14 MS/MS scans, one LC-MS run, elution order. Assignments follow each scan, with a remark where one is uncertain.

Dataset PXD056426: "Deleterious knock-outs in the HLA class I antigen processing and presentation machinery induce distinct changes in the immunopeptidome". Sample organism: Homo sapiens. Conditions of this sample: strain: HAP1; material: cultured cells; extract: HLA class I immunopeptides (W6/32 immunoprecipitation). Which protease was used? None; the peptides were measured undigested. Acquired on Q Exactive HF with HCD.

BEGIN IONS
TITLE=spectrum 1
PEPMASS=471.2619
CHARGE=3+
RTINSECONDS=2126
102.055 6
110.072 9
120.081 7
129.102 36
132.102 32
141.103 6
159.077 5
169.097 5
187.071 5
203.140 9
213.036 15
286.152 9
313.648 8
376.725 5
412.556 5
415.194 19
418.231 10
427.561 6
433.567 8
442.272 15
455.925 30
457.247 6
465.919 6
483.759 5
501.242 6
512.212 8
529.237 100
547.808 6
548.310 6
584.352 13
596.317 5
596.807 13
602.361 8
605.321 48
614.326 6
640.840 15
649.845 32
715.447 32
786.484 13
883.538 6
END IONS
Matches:
  REENPALRKDAL - 0.99
Elemental formula: C59H102N20O20
Monoisotopic mass: 1410.7579 Da
Error: +4.2 ppm
Cleavages seen: 10 of 11
Taxon: Homo sapiens
Measured neutral mass: 1410.764 Da
Peak identities:
* 529.237 = b4
* 605.321 = b10^2
* 132.102 = y1
* 715.447 = y6
* 415.194 = b3
* 640.840 = b11^2
* 442.272 = y8^2
* 596.807 = b10-NH3^2
* 786.484 = y7
* 584.352 = y5-H2O
* 286.152 = b2
* 203.140 = y2
* 512.212 = b4-NH3
* 602.361 = y5
* 313.648 = b5^2
* 548.310 = b9^2 13C
* 141.103 = int(PA-CO)
* 883.538 = y8
* 547.808 = b9^2
* 501.242 = a4
* 102.055 = immonium E
* 159.077 = int(DA-CO)
* 596.317 = b10-H2O^2
* 483.759 = b8^2
* 169.097 = int(PA)
* 187.071 = int(DA)

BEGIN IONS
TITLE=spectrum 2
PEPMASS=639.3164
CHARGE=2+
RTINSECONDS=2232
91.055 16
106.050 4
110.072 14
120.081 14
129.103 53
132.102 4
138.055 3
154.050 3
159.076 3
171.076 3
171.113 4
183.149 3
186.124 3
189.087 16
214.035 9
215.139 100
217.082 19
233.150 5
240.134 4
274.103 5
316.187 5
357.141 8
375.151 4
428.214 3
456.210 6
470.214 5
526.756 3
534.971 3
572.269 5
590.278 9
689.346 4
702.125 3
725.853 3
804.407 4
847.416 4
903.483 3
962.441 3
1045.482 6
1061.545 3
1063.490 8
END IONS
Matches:
  SEGTVSDKSATPV - 0.99
Elemental formula: C52H88N14O23
Monoisotopic mass: 1276.6147 Da
Error: +2.8 ppm
Cleavages seen: 6 of 12
Taxon: Homo sapiens
Measured neutral mass: 1276.618 Da
Peak identities:
* 215.139 = y2
* 217.082 = b2
* 189.087 = a2
* 357.141 = b4-H2O
* 1063.490 = b11
* 456.210 = b5-H2O
* 1045.482 = b11-H2O
* 274.103 = b3
* 572.269 = b12-NH3^2
* 316.187 = y3
* 804.407 = y8
* 375.151 = b4
* 159.076 = int(GT)
* 962.441 = b10
* 1061.545 = y11
* 903.483 = y9

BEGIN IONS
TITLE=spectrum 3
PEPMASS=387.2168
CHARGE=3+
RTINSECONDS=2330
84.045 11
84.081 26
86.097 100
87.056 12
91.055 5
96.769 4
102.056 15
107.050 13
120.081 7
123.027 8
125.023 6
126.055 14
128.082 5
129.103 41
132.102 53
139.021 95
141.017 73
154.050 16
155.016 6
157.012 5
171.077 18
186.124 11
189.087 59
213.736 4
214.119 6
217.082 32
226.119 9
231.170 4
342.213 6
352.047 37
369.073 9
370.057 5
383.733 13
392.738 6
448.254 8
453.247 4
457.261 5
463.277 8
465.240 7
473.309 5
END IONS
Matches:
  SEENKVKNVL - 0.90
Elemental formula: C49H86N14O18
Monoisotopic mass: 1158.6245 Da
Error: +3.5 ppm
Cleavages seen: 4 of 9
Taxon: Homo sapiens
Measured neutral mass: 1158.629 Da
Peak identities:
* 86.097 = immonium L/I
* 189.087 = a2
* 132.102 = y1
* 217.082 = b2
* 84.081 = immonium K-NH3
* 102.056 = immonium E
* 87.056 = immonium N
* 84.045 = immonium E-H2O
* 463.277 = y8-H2O^2
* 465.240 = b8^2
* 342.213 = int(NKV)
* 473.309 = y4
* 231.170 = y2

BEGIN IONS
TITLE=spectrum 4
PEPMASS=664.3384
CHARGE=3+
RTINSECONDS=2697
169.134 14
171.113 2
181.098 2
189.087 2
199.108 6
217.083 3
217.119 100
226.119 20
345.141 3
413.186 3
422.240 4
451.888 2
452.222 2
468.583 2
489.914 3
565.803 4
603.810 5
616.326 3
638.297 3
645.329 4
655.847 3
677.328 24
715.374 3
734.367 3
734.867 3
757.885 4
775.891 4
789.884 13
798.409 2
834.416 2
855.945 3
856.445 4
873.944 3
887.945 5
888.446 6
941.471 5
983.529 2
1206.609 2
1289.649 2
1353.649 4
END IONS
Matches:
  SEQKGGKPEPPAM(+15.99)PQPVPT - 0.90
Elemental formula: C86H139N23O29S
Monoisotopic mass: 1989.9830 Da
Error: +5.2 ppm
Cleavages seen: 8 of 18
Taxon: Homo sapiens
Measured neutral mass: 1989.993 Da
Peak identities:
* 217.119 = y2
* 677.328 = b13^2
* 226.119 = int(PQ)
* 789.884 = b15^2
* 888.446 = b17^2 13C
* 199.108 = y2-H2O
* 603.810 = b12^2
* 941.471 = b9
* 887.945 = b17^2
* 422.240 = int(PQPV)
* 1353.649 = b13
* 638.297 = int(PPAM(+15.99)PQ)
* 345.141 = b3
* 715.374 = b7
* 413.186 = int(PPAM(+15.99))
* 217.083 = b2
* 1289.649 = b13-CH4SO
* 189.087 = a2
* 1206.609 = b12

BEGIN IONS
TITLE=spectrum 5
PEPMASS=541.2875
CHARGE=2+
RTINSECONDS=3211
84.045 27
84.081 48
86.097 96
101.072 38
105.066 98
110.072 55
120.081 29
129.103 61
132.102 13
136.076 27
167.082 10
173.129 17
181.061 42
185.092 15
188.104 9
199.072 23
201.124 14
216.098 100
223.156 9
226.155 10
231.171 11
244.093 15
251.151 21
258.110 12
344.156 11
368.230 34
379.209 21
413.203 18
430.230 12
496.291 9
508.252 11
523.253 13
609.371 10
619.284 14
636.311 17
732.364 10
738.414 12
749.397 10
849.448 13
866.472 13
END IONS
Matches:
  SQQEIQHIV - 0.99
Elemental formula: C46H76N14O16
Monoisotopic mass: 1080.5564 Da
Error: +3.8 ppm
Cleavages seen: 6 of 8
Taxon: Homo sapiens
Measured neutral mass: 1080.560 Da
Peak identities:
* 216.098 = b2
* 86.097 = immonium L/I
* 110.072 = immonium H
* 101.072 = immonium Q
* 368.230 = y3
* 84.045 = immonium E-H2O
* 199.072 = b2-NH3
* 379.209 = int(IQH)
* 849.448 = y7-NH3
* 866.472 = y7
* 738.414 = y6
* 231.171 = y2
* 508.252 = int(EIQH)
* 344.156 = b3
* 609.371 = y5
* 496.291 = y4
* 188.104 = a2

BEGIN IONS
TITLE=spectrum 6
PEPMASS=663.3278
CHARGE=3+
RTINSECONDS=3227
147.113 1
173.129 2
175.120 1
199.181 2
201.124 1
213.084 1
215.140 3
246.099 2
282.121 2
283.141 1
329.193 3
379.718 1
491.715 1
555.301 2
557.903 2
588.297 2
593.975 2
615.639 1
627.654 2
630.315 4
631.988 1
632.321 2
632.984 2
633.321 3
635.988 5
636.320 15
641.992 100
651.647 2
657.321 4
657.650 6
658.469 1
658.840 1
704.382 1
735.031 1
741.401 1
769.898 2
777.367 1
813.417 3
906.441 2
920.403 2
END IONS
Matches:
  GSHSM(+15.99)RYFFTSVSRPGR - 0.90
Elemental formula: C86H130N28O25S
Monoisotopic mass: 1986.9483 Da
Error: +6.7 ppm
Cleavages seen: 6 of 16
Taxon: Homo sapiens
Measured neutral mass: 1986.962 Da
Peak identities:
* 641.992 = precursor-CH4SO^3
* 657.650 = precursor-NH3^3
* 657.321 = precursor-H2O^3
* 329.193 = y3
* 555.301 = y5-NH3
* 282.121 = b3
* 658.840 = y11^2
* 175.120 = y1
* 741.401 = y7-NH3
* 379.718 = y7^2
* 491.715 = b8^2

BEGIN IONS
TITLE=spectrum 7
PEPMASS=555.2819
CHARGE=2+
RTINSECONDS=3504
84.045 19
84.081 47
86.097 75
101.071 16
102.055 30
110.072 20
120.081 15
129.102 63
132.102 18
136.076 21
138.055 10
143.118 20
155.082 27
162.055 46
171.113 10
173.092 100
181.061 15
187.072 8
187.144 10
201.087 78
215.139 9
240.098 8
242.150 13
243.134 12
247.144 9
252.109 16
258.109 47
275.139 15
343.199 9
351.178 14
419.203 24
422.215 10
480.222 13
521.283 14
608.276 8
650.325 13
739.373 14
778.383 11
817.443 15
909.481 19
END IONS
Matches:
  AEGLGGHVEQL - 0.90
Elemental formula: C47H76N14O17
Monoisotopic mass: 1108.5513 Da
Error: -1.8 ppm
Cleavages seen: 4 of 10
Taxon: Homo sapiens
Measured neutral mass: 1108.549 Da
Peak identities:
* 173.092 = a2
* 201.087 = b2
* 86.097 = immonium L/I
* 258.109 = b3
* 102.055 = immonium E
* 143.118 = int(GL-CO)
* 110.072 = immonium H
* 84.045 = immonium E-H2O
* 909.481 = y9
* 132.102 = y1
* 101.071 = immonium Q
* 252.109 = int(GGH)
* 739.373 = y7
* 351.178 = int(GGHV)
* 242.150 = y2-H2O
* 243.134 = y2-NH3
* 171.113 = int(GL)
* 240.098 = b3-H2O
* 187.072 = int(EG)

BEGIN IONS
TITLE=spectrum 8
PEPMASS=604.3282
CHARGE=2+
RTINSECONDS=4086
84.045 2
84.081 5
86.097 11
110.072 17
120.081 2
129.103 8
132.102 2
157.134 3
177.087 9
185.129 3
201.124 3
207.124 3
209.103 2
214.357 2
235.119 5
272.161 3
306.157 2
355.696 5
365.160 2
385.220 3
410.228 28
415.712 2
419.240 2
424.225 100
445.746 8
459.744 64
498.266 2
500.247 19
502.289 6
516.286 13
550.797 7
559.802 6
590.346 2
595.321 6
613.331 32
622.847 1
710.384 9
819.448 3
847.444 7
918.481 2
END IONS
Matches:
  RLDDLPHALSA - 0.99
Elemental formula: C52H86N16O17
Monoisotopic mass: 1206.6357 Da
Error: +5.1 ppm
Cleavages seen: 8 of 10
Taxon: Homo sapiens
Measured neutral mass: 1206.642 Da
Peak identities:
* 424.225 = b7^2
* 459.744 = b8^2
* 613.331 = b5
* 500.247 = b4
* 110.072 = immonium H
* 516.286 = b9^2
* 86.097 = immonium L/I
* 710.384 = b6
* 177.087 = y2
* 550.797 = b10-H2O^2
* 847.444 = b7
* 559.802 = b10^2
* 595.321 = y6
* 235.119 = int(PH)
* 355.696 = b6^2
* 185.129 = int(AL)
* 385.220 = b3
* 207.124 = int(PH-CO)
* 201.124 = int(LS)
* 157.134 = int(AL-CO)
* 272.161 = y3-H2O
* 819.448 = a7
* 918.481 = b8
* 498.266 = y5
* 415.712 = b7-NH3^2
* 306.157 = int(PHA)
* 419.240 = int(LPHA)
* 209.103 = int(HA)

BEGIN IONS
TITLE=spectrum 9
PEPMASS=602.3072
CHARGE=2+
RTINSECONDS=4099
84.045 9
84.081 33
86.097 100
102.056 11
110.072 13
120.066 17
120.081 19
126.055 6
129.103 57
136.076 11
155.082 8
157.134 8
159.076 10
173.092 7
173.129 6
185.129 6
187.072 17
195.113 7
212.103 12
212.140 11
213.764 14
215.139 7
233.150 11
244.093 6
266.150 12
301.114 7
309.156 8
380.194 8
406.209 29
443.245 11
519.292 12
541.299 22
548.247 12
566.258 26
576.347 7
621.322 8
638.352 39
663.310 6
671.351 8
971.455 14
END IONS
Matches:
  GEGGPPAPPPNLT - 0.99
Elemental formula: C53H82N14O18
Monoisotopic mass: 1202.5932 Da
Error: +5.6 ppm
Cleavages seen: 7 of 12
Taxon: Homo sapiens
Measured neutral mass: 1202.600 Da
Peak identities:
* 86.097 = immonium L/I
* 638.352 = y6
* 406.209 = int(PPPN)
* 566.258 = b7
* 541.299 = y5
* 187.072 = b2
* 120.066 = y1
* 971.455 = b11
* 519.292 = int(PPPNL)
* 266.150 = int(PPA)
* 212.103 = int(PN)
* 548.247 = b7-H2O
* 102.056 = y1-H2O
* 233.150 = y2
* 159.076 = a2
* 84.045 = immonium E-H2O
* 621.322 = y6-NH3
* 155.082 = int(GP)
* 309.156 = int(PPN)
* 301.114 = b4
* 215.139 = y2-H2O
* 195.113 = int(PP)
* 244.093 = b3
* 663.310 = b8

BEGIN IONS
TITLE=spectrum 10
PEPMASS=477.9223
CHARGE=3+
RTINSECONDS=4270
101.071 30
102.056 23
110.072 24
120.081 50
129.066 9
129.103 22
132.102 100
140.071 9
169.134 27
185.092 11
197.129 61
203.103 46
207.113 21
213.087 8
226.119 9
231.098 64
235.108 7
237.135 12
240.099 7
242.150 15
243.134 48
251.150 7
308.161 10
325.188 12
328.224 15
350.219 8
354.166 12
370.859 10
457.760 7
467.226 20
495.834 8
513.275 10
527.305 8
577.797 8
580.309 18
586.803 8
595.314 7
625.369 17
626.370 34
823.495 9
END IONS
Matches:
  TEVHLKSFTEQL - 0.90
Elemental formula: C64H102N16O21
Monoisotopic mass: 1430.7405 Da
Error: +3.2 ppm
Cleavages seen: 5 of 11
Taxon: Homo sapiens
Measured neutral mass: 1430.745 Da
Peak identities:
* 132.102 = y1
* 231.098 = b2
* 120.081 = immonium F
* 243.134 = y2-NH3
* 203.103 = a2
* 101.071 = immonium Q
* 110.072 = immonium H
* 102.056 = immonium E
* 207.113 = int(SF-CO)
* 467.226 = b4
* 580.309 = b5
* 242.150 = y2-H2O
* 237.135 = int(VH)
* 513.275 = b9-H2O^2
* 586.803 = b10^2
* 577.797 = b10-H2O^2
* 213.087 = b2-H2O
* 350.219 = int(VHL)
* 251.150 = int(HL)
* 235.108 = int(SF)

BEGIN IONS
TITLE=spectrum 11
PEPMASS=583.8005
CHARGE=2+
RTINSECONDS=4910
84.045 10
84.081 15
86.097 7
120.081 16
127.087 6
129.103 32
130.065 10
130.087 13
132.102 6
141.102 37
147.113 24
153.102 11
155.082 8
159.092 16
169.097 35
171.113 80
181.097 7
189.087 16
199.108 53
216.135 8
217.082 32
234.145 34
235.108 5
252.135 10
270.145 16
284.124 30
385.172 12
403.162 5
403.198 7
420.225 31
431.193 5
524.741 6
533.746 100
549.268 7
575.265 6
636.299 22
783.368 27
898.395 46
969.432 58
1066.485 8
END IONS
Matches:
  SEVESVKEFL - 0.60
  none of these - 0.40
Measured neutral mass: 1165.586 Da
Peak identities:
* 217.082 = b2
* 120.081 = immonium F
* 189.087 = a2
* 84.081 = immonium K-NH3
* 84.045 = immonium E-H2O
* 86.097 = immonium L/I
* 132.102 = y1

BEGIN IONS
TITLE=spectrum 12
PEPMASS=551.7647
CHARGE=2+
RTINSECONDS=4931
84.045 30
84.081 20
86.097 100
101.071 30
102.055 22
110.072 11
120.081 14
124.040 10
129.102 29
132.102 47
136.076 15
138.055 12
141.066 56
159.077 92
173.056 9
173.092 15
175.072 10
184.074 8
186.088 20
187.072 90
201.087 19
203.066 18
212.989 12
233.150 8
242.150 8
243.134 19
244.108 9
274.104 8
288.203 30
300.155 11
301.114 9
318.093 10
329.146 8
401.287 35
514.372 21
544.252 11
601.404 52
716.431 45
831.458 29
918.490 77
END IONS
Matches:
  AEQGWVDGQL - 0.90
Elemental formula: C48H71N13O17
Monoisotopic mass: 1101.5091 Da
Error: +5.2 ppm
Cleavages seen: 3 of 9
Taxon: Homo sapiens
Measured neutral mass: 1101.515 Da
Peak identities:
* 86.097 = immonium L/I
* 132.102 = y1
* 101.071 = immonium Q
* 84.045 = immonium E-H2O
* 102.055 = immonium E
* 201.087 = b2
* 243.134 = y2-NH3
* 173.092 = a2
* 300.155 = y3-NH3
* 301.114 = int(DGQ)
* 242.150 = y2-H2O
* 329.146 = b3

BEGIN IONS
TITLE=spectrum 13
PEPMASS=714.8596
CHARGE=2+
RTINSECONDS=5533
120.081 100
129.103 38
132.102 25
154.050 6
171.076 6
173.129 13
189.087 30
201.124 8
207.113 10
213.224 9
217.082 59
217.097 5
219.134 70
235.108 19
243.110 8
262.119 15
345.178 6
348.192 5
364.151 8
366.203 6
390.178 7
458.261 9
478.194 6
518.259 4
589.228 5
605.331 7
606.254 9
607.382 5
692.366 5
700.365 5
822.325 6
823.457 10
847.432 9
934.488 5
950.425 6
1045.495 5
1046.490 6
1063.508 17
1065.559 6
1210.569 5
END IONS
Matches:
  SEFNQSEKIFSL - 0.99
Elemental formula: C64H97N15O22
Monoisotopic mass: 1427.6933 Da
Error: +8.0 ppm
Cleavages seen: 9 of 11
Taxon: Homo sapiens
Measured neutral mass: 1427.705 Da
Peak identities:
* 120.081 = immonium F
* 219.134 = y2
* 217.082 = b2
* 189.087 = a2
* 132.102 = y1
* 235.108 = int(FS)
* 1063.508 = b9
* 262.119 = int(FN)
* 207.113 = int(FS-CO)
* 823.457 = y7
* 606.254 = b5
* 458.261 = int(SEKI)
* 364.151 = b3
* 201.124 = y2-H2O
* 243.110 = int(NQ)
* 390.178 = int(FNQ)
* 366.203 = y3
* 950.425 = b8
* 822.325 = b7
* 1046.490 = b9-NH3
* 478.194 = b4
* 345.178 = int(SEK)
* 1065.559 = y9
* 1045.495 = b9-H2O
* 934.488 = y8-NH3
* 348.192 = y3-H2O
* 589.228 = b5-NH3
* 1210.569 = b10
* 607.382 = y5
* 217.097 = int(FS-H2O)

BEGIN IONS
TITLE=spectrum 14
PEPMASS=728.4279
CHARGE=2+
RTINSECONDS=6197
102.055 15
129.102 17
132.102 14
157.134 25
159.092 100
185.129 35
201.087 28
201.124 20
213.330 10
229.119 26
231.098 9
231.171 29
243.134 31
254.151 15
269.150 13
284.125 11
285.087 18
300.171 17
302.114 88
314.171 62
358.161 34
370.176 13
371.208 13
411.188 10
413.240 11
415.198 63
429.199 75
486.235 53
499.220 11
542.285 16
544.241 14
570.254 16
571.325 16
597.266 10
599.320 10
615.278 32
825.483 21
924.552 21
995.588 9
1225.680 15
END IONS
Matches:
  KEAVLNGLVATEVL - 0.90
Elemental formula: C65H114N16O21
Monoisotopic mass: 1454.8344 Da
Error: +4.7 ppm
Cleavages seen: 5 of 13
Taxon: Homo sapiens
Measured neutral mass: 1454.841 Da
Peak identities:
* 231.171 = y2
* 924.552 = b9
* 825.483 = b8
* 1225.680 = b12
* 102.055 = immonium E
* 132.102 = y1
* 995.588 = b10